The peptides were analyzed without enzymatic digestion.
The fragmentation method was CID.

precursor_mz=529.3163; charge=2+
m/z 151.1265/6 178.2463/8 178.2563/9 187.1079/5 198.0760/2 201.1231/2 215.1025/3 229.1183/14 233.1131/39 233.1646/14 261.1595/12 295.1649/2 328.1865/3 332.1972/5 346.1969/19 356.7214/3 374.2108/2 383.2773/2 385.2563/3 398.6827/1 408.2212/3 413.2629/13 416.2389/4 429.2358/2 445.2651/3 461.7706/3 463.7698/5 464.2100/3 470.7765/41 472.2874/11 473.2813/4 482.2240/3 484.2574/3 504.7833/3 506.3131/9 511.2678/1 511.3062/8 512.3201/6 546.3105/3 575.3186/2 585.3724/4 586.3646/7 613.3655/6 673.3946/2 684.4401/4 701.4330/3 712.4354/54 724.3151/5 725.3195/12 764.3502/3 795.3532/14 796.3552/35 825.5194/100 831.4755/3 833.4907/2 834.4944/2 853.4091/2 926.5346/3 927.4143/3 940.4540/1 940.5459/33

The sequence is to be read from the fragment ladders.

Given a precursor m/z of 529.3163 and a charge of 2+, the neutral mass equals 1056.618 Da.

y ladder from the C-terminus, baseline water + proton = 19.018:
y2 233.1131: +214.0953 = a gap that may be D + V (this step gives no order)
y3 346.1969: +113.0838 = L/I
y4 445.2651: +99.0682 = V
y5 546.3105: +101.0454 = T
Step from the last y ion to MH+: 511.31 = unidentified residues

Stepping through the b ions from the N-terminus, beginning from a proton (1.007):
b ion 383.2773: +382.2700 = unidentified residues
b ion 512.3201: +129.0428 = E
b ion 613.3655: +101.0454 = T
b ion 712.4354: +99.0699 = V
b ion 825.5194: +113.0840 = L/I
b ion 940.5459: +115.0265 = D
Taking water and the last b ion from MH+ leaves 99.07 = V

Putting the steps together: (382.2700 Da)ETVLDV. This is not a full sequence. I and L are not distinguished.

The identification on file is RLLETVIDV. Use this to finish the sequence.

The gap of 382.2700 is RLL, calculated 382.269.
Peptide mass: 1056.618 Da (calculated).

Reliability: 0.99
Interpreted peaks: internal TV (201.1231), y2-H2O (215.1025), internal ID (229.1183), y2 (233.1131), y3-H2O (328.1865), y3 (346.1969), b6++ (356.7214), b3 (383.2773), b7++ (413.2629), internal TVID (429.2358), y4 (445.2651), b8-H2O++ (461.7706), b8++ (470.7765), b4 (512.3201), y5 (546.3105), a5 (585.3724), b5 (613.3655), a6 (684.4401), b6 (712.4354), b7 (825.5194), b8 (940.5459)